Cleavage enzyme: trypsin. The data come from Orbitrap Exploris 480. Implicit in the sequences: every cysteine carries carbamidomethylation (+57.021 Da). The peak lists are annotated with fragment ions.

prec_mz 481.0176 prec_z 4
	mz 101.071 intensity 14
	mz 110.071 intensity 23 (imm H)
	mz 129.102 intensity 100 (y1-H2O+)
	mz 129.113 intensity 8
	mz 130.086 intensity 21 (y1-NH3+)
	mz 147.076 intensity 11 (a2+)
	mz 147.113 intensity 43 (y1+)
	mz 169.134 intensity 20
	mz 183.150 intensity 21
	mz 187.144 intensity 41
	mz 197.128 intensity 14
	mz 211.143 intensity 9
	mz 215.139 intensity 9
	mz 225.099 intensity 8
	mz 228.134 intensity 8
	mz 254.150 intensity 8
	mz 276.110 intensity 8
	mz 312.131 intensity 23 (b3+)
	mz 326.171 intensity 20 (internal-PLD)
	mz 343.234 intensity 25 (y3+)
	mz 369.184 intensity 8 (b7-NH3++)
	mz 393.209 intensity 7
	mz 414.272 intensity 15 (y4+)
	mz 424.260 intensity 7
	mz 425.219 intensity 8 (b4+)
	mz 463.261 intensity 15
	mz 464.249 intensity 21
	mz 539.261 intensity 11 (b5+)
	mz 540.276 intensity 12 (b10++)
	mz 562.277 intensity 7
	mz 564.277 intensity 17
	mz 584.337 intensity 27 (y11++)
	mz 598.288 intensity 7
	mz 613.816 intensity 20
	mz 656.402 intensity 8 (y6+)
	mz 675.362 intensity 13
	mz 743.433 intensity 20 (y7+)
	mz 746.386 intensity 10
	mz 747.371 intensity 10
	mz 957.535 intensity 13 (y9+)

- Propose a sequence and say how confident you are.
  SSHLNSKPLDVSNKAPVK
Match confidence: very strong

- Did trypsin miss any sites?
  Missed cleavage count: 1; located after K14.

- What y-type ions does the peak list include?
  y1, y3, y4, y6, y7, y9 and y11.